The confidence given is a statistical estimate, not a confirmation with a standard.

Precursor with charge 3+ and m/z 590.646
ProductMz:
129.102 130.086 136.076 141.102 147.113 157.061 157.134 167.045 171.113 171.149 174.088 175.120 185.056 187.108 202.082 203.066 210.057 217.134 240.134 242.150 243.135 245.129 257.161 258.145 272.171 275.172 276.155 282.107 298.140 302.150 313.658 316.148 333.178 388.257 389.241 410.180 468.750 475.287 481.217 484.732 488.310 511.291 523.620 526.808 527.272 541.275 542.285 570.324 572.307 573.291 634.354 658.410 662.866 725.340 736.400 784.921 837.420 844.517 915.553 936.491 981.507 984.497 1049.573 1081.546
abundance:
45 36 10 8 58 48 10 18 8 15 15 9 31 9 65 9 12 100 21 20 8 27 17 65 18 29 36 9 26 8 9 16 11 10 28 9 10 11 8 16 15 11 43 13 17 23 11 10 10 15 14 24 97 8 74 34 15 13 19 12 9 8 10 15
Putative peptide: SNPFGGASHAK[Carboxymethyl]GIVLEK
Confidence in the match: favoured
Not ruled out: none
Precursor neutral mass: 1768.916 Da
Peak labels: y1-H2O 129.102, y1-NH3 130.086, y1 147.113, int GI 171.113, a2 174.088, b2-NH3 185.056, b2 202.082, int PF-CO 217.134, int LE 243.135, int PF 245.129, y2-H2O 258.145, y2 276.155, b3-NH3 282.107, int PFG 302.150, y3 389.241, y4 488.310, y15(3+) 523.620, y9(2+) 526.808, y10(2+) 570.324, y12(2+) 634.354, y6 658.410, y13(2+) 662.866, y14(2+) 736.400, y15(2+) 784.921, y7 844.517, y8 915.553

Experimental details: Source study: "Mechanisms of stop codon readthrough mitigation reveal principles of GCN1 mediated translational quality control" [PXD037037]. Organisms in this study: Caenorhabditis elegans and Homo sapiens. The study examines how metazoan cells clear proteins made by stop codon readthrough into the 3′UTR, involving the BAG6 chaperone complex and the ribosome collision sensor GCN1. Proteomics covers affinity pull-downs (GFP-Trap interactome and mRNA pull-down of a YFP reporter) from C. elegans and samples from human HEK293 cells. Protease: trypsin. Mass spectrometer Q Exactive HF, fragmentation HCD.